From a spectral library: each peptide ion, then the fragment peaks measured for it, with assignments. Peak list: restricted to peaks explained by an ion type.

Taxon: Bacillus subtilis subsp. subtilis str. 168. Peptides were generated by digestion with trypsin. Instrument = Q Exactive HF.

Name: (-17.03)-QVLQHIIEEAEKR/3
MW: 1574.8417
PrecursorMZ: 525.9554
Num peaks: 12
110.07 51 imm(H)
175.12 66 y1
183.11 100 a2
303.21 55 y2
432.26 27 y3
503.29 85 y4
562.81 28 y9^2+
589.31 45 b5
632.34 51 y5
702.39 52 b6
761.38 55 y6
874.46 53 y7
Probability correct: 99%

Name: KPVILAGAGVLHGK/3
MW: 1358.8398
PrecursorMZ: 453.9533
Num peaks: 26
110.07 38 imm(H)
129.10 100 y1-H2O
130.09 26 y1-NH3
147.11 54 y1
204.13 18 y2
305.69 26 y6^2+
307.21 8 b3-H2O
310.21 13 internal PVI
340.23 7 b7^2+
341.19 38 y3
341.21 9 y7^2+
369.72 15 y8^2+
405.24 10 y9^2+
423.30 7 internal PVIL
438.31 32 b4
447.95 8 prec-H2O^3+
448.28 21 prec-NH3^3+
551.39 30 b5
553.35 7 y5
610.37 41 y6
616.38 11 y13^2+
622.43 8 b6
679.45 23 b7
738.43 26 y8
807.51 7 b9
809.46 12 y9
Probability correct: 99%

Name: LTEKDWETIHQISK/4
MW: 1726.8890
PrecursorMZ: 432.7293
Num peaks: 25
101.07 5 imm(Q)
110.07 33 imm(H)
129.10 61 y1-H2O
130.09 14 y1-NH3
147.11 17 y1
159.09 6 imm(W)
187.14 28 a2
215.14 17 b2
234.14 14 y2
306.68 19 y5^2+
347.23 5 y3
363.22 6 y6^2+
413.74 10 y7^2+
428.23 8 prec-H2O^4+
428.48 17 prec-NH3^4+
458.26 5 y4-NH3
462.25 9 y11^3+
475.29 8 y4
505.26 23 y12^3+
538.94 100 y13^3+
612.35 11 y5
628.82 7 y10^2+
629.32 9 y10^2+ isotope
692.87 12 y11^2+
725.43 6 y6
Probability correct: 99%

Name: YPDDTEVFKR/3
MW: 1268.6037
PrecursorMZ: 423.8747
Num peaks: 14
102.06 11 imm(E)
120.08 24 imm(F)
136.08 100 imm(Y)
175.12 23 y1
303.21 6 y2
328.11 8 internal PDD
369.52 34 y9^3+
450.28 13 y3
505.25 11 y8^2+
549.35 7 y4
553.78 40 y9^2+
779.44 5 y6
894.47 6 y7
1009.49 5 y8
Probability correct: 99%

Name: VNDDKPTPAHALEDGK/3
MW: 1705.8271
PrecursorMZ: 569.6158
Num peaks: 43
110.07 52 imm(H)
129.10 88 y1-H2O
130.09 12 y1-NH3
141.10 5 internal PA-CO
147.11 16 y1
169.10 17 internal PA
171.11 11 internal PT-CO
185.13 5 internal AL
186.12 17 a2
187.11 14 y2-NH3
197.09 13 b2-NH3
199.11 9 internal PT
204.13 100 y2
209.10 9 internal AH
214.12 19 b2
230.08 13 internal ND
244.13 7 internal DK
319.16 13 y3
329.15 8 b3
345.10 8 internal NDD
385.20 26 y7^2+
430.19 4 y4-H2O
444.17 12 b4
448.20 5 y4
469.24 22 y9^2+
519.76 5 y10^2+
536.59 16 y15^3+
536.93 19 y15^3+ isotope
538.26 10 b10^2+
561.29 16 y5
563.61 12 prec-H2O^3+
563.94 18 prec-NH3^3+
573.78 9 b11^2+
575.29 5 internal PTPAHA
632.32 22 y6
689.85 7 y13^2+
747.36 18 y14^2+
752.36 33 b14^2+
769.38 12 y7
804.39 17 y15^2+
937.47 18 y9
938.46 10 b9
1135.58 19 y11
Probability correct: 99%